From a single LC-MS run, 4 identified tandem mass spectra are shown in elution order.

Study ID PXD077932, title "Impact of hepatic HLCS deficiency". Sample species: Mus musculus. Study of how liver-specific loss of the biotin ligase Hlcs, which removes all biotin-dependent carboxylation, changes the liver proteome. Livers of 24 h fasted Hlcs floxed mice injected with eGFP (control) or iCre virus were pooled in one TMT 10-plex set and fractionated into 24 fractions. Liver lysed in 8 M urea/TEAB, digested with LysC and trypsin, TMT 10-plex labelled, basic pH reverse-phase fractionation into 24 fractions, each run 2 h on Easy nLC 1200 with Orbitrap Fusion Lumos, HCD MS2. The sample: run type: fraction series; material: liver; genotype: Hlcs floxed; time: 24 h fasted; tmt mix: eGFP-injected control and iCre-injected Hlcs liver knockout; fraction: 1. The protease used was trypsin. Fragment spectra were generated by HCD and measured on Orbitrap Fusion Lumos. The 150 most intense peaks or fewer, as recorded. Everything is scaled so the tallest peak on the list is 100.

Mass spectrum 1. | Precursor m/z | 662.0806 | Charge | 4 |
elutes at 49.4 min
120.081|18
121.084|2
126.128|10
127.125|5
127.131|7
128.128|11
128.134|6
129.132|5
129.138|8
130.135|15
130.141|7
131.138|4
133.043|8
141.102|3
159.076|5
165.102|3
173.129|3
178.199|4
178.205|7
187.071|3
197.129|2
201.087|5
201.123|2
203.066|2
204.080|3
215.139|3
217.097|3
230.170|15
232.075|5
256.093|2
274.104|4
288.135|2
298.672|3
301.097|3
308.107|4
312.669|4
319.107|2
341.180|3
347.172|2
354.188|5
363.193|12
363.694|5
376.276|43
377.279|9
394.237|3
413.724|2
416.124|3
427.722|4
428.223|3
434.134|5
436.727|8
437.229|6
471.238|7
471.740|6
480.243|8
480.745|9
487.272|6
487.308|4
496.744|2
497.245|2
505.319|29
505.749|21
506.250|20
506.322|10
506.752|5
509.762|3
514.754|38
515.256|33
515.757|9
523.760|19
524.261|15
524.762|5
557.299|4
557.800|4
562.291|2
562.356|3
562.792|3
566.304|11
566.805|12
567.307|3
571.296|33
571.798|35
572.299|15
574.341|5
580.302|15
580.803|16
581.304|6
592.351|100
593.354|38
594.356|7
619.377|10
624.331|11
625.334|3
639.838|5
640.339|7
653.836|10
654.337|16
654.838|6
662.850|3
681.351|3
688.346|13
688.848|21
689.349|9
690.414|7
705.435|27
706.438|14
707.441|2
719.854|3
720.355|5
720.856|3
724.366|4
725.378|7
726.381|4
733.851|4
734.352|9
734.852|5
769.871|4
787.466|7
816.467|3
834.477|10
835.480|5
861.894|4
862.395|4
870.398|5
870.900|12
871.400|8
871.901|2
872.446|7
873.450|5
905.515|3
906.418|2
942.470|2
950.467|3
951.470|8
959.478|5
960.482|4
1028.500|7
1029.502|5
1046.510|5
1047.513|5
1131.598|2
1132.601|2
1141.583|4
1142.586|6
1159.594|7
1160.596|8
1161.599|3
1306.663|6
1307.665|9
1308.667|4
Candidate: [TMT6plex]-QEHTFSSLFC[Carbamidomethyl]ASDAEISEK[TMT6plex] picked at isotope +1
Chance of being right: 99%
Alternative assignments: -
Monoisotopic mass: 2643.2892 Da
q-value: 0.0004
Protein: Murinoglobulin-1 (Mug1, P28665)
Neutral mass: 2644.293 Da (M+1 peak)
Stretches of unproven order: Q1-E2, A11-D13
Identified fragments: 120.08 is F immonium, 121.08 is F immonium isotope, 126.13 is reporter ion, 127.13 is reporter ion, 127.13 is reporter ion, 128.13 is reporter ion, 128.13 is reporter ion, 129.13 is reporter ion, 129.14 is reporter ion, 130.14 is reporter ion, 130.14 is reporter ion, 131.14 is reporter ion, 133.04 is C(cam) immonium, 159.08 is internal AS, 173.13 is internal SL-CO, 187.07 is internal DA, 201.09 is internal AE, 201.12 is internal SL, 203.07 is internal SD, 204.08 is internal C[Carbamidomethyl]A-CO, 230.17 is whole tag, 232.08 is internal C[Carbamidomethyl]A, 256.09 is internal ASD-H2O, 274.10 is internal ASD, 301.10 is internal C[Carbamidomethyl]AS-H2O, 308.11 is internal FC[Carbamidomethyl], 312.67 is b3++, 319.11 is internal C[Carbamidomethyl]AS, 354.19 is b4-H2O++, 363.19 is b4++, 363.69 is b4++ isotope, 376.28 is y1, 377.28 is y1 isotope, 427.72 is b5-H2O++, 428.22 is b5-H2O++ isotope, 434.13 is internal C[Carbamidomethyl]ASD, 436.73 is b5++, 437.23 is b5++ isotope, 471.24 is b6-H2O++, 471.74 is b6-H2O++ isotope, 480.24 is b6++, 480.75 is b6++ isotope, 487.27 is b2, 487.31 is y2-H2O, 505.32 is y2, 506.32 is y2 isotope, 514.75 is b7-H2O++, 515.26 is b7-H2O++ isotope, 515.76 is b7-H2O++ 2nd isotope, 523.76 is b7++, 524.26 is b7++ isotope, 524.76 is b7++ 2nd isotope, 571.30 is b8-H2O++, 571.80 is b8-H2O++ isotope, 572.30 is b8-H2O++ 2nd isotope, 574.34 is y3-H2O, 580.30 is b8++, 580.80 is y9-H2O++, 581.30 is y9-H2O++ isotope, 592.35 is y3, 593.35 is y3 isotope, 594.36 is y3 2nd isotope, 624.33 is b3, 625.33 is b3 isotope, 653.84 is b9++, 654.34 is b9++ isotope, 654.84 is b9++ 2nd isotope, 705.44 is y4, 706.44 is y4 isotope, 707.44 is y4 2nd isotope, 725.38 is b4, 726.38 is b4 isotope, 733.85 is b10++, 734.35 is y11-H2O++, 734.85 is y11-H2O++ isotope, 816.47 is y5-H2O, 834.48 is y5, 835.48 is y5 isotope, 870.40 is b13++, 870.90 is b13++ isotope, 871.40 is b13++ 2nd isotope, 871.90 is b13++ 3rd isotope, 872.45 is b5, 873.45 is b5 isotope, 905.52 is y6, 951.47 is y15-H2O++, 959.48 is b6, 960.48 is b6 isotope, 1028.50 is b7-H2O, 1029.50 is b7-H2O isotope, 1046.51 is b7, 1047.51 is b7 isotope, 1131.60 is a8, 1132.60 is a8 isotope, 1141.58 is b8-H2O, 1142.59 is b8-H2O isotope, 1159.59 is b8, 1160.60 is y9-H2O, 1161.60 is y9-H2O isotope, 1306.66 is b9, 1307.67 is b9 isotope, 1308.67 is b9 2nd isotope

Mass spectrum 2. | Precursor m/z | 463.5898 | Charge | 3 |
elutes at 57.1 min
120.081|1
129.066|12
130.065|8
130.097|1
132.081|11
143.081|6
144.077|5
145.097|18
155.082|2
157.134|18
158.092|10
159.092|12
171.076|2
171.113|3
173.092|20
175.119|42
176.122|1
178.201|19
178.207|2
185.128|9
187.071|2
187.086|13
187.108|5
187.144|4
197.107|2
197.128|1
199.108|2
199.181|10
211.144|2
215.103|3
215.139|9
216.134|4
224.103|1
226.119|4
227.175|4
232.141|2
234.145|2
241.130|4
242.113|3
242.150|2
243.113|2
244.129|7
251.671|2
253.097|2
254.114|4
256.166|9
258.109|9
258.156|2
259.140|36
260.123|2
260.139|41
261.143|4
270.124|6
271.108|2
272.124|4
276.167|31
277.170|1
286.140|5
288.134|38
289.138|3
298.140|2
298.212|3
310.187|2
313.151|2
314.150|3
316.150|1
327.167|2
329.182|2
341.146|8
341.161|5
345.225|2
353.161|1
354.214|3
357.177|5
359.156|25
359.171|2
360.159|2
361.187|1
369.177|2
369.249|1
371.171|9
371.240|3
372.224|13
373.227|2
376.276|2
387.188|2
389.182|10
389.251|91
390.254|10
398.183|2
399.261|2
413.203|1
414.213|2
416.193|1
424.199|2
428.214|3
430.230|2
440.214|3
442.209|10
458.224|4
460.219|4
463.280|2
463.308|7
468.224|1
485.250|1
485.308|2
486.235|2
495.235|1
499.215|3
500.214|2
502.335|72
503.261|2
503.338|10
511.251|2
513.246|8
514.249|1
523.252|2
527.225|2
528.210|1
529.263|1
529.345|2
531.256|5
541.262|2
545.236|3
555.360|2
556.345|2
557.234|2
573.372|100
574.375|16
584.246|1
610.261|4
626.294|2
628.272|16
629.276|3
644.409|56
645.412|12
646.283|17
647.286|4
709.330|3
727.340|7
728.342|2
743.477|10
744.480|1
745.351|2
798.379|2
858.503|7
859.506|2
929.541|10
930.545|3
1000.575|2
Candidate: TWTAADVAAIITR
Chance of being right: 99%
Alternative assignments: -
Monoisotopic mass: 1387.7460 Da
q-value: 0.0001
Protein: H-2 class I histocompatibility antigen, Q10 alpha chain (H2-Q10, P01898)
Neutral mass: 1387.748 Da
Stretches of unproven order: T1-W2
Identified fragments: 143.08 is internal AA, 145.10 is internal TA-CO, 155.08 is internal TA-H2O, 157.13 is internal AI-CO, 158.09 is y1-NH3, 159.09 is W immonium, 171.11 is internal VA, 173.09 is internal TA, 175.12 is y1, 176.12 is y1 isotope, 185.13 is internal AI, 187.07 is internal AD, 187.11 is internal DV-CO, 187.14 is internal IT-CO, 197.13 is internal IT-H2O, 199.18 is internal II-CO, 215.10 is internal DV, 215.14 is internal IT, 226.12 is internal TAA-H2O, 227.18 is internal II, 242.15 is internal VAA, 244.13 is internal TAA, 251.67 is y4++, 256.17 is internal AAI, 258.11 is internal AAD, 258.16 is y2-H2O, 259.14 is y2-NH3, 260.14 is a2, 261.14 is a2 isotope, 270.12 is b2-H2O, 276.17 is y2, 277.17 is y2 isotope, 286.14 is internal ADV, 288.13 is b2, 289.14 is b2 isotope, 298.21 is internal AII, 341.16 is internal WTA-H2O, 357.18 is internal AADV, 359.16 is internal TAAD, 359.17 is internal WTA, 360.16 is internal TAAD isotope, 361.19 is a3, 369.25 is internal AAII, 371.17 is b3-H2O, 371.24 is y3-H2O, 372.22 is y3-NH3, 373.23 is y3-NH3 isotope, 389.18 is b3, 389.25 is y3, 390.25 is y3 isotope, 399.26 is internal AIIT, 442.21 is b4-H2O, 460.22 is b4, 485.31 is y4-NH3, 502.34 is y4, 503.26 is a5, 503.34 is y4 isotope, 513.25 is b5-H2O, 514.25 is b5-H2O isotope, 531.26 is b5, 555.36 is y5-H2O, 556.35 is y5-NH3, 573.37 is y5, 574.38 is y5 isotope, 628.27 is b6-H2O, 629.28 is b6-H2O isotope, 644.41 is y6, 645.41 is y6 isotope, 646.28 is b6, 647.29 is b6 isotope, 727.34 is b7-H2O, 728.34 is b7-H2O isotope, 743.48 is y7, 744.48 is y7 isotope, 745.35 is b7, 798.38 is b8-H2O, 858.50 is y8, 859.51 is y8 isotope, 929.54 is y9, 930.55 is y9 isotope, 1000.58 is y10

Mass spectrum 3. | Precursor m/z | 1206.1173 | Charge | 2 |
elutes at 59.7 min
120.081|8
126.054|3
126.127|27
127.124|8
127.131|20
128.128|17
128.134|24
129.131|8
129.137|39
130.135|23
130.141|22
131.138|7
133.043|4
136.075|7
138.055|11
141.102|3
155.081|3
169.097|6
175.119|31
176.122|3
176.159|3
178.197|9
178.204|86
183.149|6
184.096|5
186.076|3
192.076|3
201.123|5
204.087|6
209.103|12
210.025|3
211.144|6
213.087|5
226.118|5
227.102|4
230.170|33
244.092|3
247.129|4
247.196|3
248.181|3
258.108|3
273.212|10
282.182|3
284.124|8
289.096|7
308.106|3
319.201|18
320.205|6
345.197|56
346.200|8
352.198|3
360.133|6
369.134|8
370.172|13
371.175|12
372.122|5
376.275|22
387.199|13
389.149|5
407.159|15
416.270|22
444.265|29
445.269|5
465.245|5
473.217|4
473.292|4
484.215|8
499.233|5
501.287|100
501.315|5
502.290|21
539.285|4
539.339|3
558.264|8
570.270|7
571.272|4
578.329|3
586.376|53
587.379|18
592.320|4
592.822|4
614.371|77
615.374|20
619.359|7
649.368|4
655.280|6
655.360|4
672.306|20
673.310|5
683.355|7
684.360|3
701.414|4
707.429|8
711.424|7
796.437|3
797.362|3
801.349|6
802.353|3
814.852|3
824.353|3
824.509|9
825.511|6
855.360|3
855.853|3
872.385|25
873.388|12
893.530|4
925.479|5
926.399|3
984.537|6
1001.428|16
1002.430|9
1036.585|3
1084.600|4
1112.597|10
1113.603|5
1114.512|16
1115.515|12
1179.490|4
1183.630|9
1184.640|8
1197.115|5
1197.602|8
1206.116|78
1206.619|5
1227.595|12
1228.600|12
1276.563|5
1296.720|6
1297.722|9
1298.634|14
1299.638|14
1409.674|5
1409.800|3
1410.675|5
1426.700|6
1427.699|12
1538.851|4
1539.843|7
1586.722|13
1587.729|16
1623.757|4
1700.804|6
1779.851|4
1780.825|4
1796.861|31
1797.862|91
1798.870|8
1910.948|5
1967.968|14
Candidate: [TMT6plex]-DVGLPLC[Carbamidomethyl]QALLEAENGNPDR picked at isotope +1
Chance of being right: 99%
Alternative assignments: -
Monoisotopic mass: 2409.2161 Da
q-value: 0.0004
Protein: Tetratricopeptide repeat protein 38 (Ttc38, A3KMP2)
Neutral mass: 2410.220 Da (M+1 peak)
Stretches of unproven order: G16-N17, P18-D19
Identified fragments: 126.13 is reporter ion, 127.12 is reporter ion, 127.13 is reporter ion, 128.13 is reporter ion, 128.13 is reporter ion, 129.13 is reporter ion, 129.14 is reporter ion, 130.14 is reporter ion, 130.14 is reporter ion, 131.14 is reporter ion, 133.04 is C(cam) immonium, 175.12 is y1, 176.12 is y1 isotope, 183.15 is internal LP-CO, 211.14 is internal LP, 213.09 is internal PD, 230.17 is whole tag, 244.09 is internal EN, 289.10 is internal C[Carbamidomethyl]Q, 345.20 is b1, 346.20 is b1 isotope, 360.13 is internal C[Carbamidomethyl]QA, 370.17 is y3-NH3, 371.18 is internal PLC[Carbamidomethyl], 387.20 is y3, 416.27 is a2, 444.27 is b2, 445.27 is b2 isotope, 473.22 is internal LC[Carbamidomethyl]QA, 473.29 is a3, 484.22 is y4-NH3, 499.23 is internal PLC[Carbamidomethyl]Q, 501.29 is b3, 502.29 is b3 isotope, 558.26 is y5, 570.27 is internal PLC[Carbamidomethyl]QA, 571.27 is internal PLC[Carbamidomethyl]QA isotope, 586.38 is a4, 587.38 is a4 isotope, 614.37 is b4, 615.37 is b4 isotope, 655.28 is y6-NH3, 672.31 is y6, 673.31 is y6 isotope, 683.36 is internal PLC[Carbamidomethyl]QAL, 684.36 is internal PLC[Carbamidomethyl]QAL isotope, 711.42 is b5, 801.35 is y7, 802.35 is y7 isotope, 824.51 is b6, 825.51 is b6 isotope, 855.36 is y8-NH3, 872.39 is y8, 873.39 is y8 isotope, 984.54 is b7, 1001.43 is y9, 1002.43 is y9 isotope, 1084.60 is a8, 1112.60 is b8, 1113.60 is b8 isotope, 1114.51 is y10, 1115.52 is y10 isotope, 1183.63 is b9, 1184.64 is b9 isotope, 1227.60 is y11, 1228.60 is y11 isotope, 1296.72 is b10, 1297.72 is b10 isotope, 1298.63 is y12, 1299.64 is y12 isotope, 1409.67 is y13-NH3, 1409.80 is b11, 1410.68 is y13-NH3 isotope, 1426.70 is y13, 1427.70 is y13 isotope, 1538.85 is b12, 1539.84 is b12 isotope, 1586.72 is y14, 1587.73 is y14 isotope, 1796.86 is y16, 1797.86 is y16 isotope, 1798.87 is y16 2nd isotope

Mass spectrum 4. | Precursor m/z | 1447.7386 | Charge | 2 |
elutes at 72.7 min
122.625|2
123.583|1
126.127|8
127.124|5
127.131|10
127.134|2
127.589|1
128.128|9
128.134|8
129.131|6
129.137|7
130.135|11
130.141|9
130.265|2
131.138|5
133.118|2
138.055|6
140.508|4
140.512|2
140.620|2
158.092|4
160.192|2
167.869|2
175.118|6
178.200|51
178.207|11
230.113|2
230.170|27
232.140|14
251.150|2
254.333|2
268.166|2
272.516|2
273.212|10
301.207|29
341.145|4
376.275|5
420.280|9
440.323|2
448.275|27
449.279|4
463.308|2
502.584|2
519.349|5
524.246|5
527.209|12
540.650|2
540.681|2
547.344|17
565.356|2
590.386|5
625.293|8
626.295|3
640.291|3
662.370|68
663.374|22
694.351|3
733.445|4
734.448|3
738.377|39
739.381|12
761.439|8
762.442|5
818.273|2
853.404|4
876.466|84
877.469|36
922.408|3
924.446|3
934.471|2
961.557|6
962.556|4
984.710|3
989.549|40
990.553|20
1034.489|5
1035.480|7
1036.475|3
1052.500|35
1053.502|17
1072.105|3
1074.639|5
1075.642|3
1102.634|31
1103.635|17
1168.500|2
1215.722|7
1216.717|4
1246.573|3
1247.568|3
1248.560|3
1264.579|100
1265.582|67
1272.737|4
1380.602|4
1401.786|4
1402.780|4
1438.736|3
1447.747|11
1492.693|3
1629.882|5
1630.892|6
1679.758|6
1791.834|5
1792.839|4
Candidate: [TMT6plex]-AFVDVDLLLGEIDPDQADITYEGR picked at isotope +1
Chance of being right: 99%
Alternative assignments: -
Monoisotopic mass: 2892.4596 Da
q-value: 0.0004
Protein: Golgi-associated PDZ and coiled-coil motif-containing protein (Gopc, Q8BH60)
Neutral mass: 2893.463 Da (M+1 peak)
Stretches of unproven order: I12-D13, P14-D15, Y21-E22
Identified fragments: 126.13 is reporter ion, 127.12 is reporter ion, 127.13 is reporter ion, 127.13 is reporter ion, 128.13 is reporter ion, 128.13 is reporter ion, 129.13 is reporter ion, 129.14 is reporter ion, 130.14 is reporter ion, 130.14 is reporter ion, 131.14 is reporter ion, 158.09 is y1-NH3, 175.12 is y1, 230.17 is whole tag, 232.14 is y2, 273.21 is a1, 301.21 is b1, 341.15 is internal PDQ, 420.28 is a2, 448.28 is b2, 449.28 is b2 isotope, 519.35 is a3, 524.25 is y4, 527.21 is internal PDQAD, 547.34 is b3, 625.29 is y5, 626.30 is y5 isotope, 640.29 is internal PDQADI, 662.37 is b4, 663.37 is b4 isotope, 733.45 is a5, 734.45 is a5 isotope, 738.38 is y6, 739.38 is y6 isotope, 761.44 is b5, 762.44 is b5 isotope, 853.40 is y7, 876.47 is b6, 877.47 is b6 isotope, 924.45 is y8, 961.56 is a7, 962.56 is a7 isotope, 989.55 is b7, 990.55 is b7 isotope, 1034.49 is y9-H2O, 1035.48 is y9-NH3, 1036.48 is y9-NH3 isotope, 1052.50 is y9, 1053.50 is y9 isotope, 1074.64 is a8, 1075.64 is a8 isotope, 1102.63 is b8, 1103.64 is b8 isotope, 1215.72 is b9, 1216.72 is b9 isotope, 1246.57 is y11-H2O, 1247.57 is y11-H2O isotope, 1248.56 is y11-H2O 2nd isotope, 1264.58 is y11, 1265.58 is y11 isotope, 1272.74 is b10, 1401.79 is b11, 1402.78 is b11 isotope, 1492.69 is y13, 1629.88 is b13, 1630.89 is b13 isotope, 1791.83 is y16, 1792.84 is y16 isotope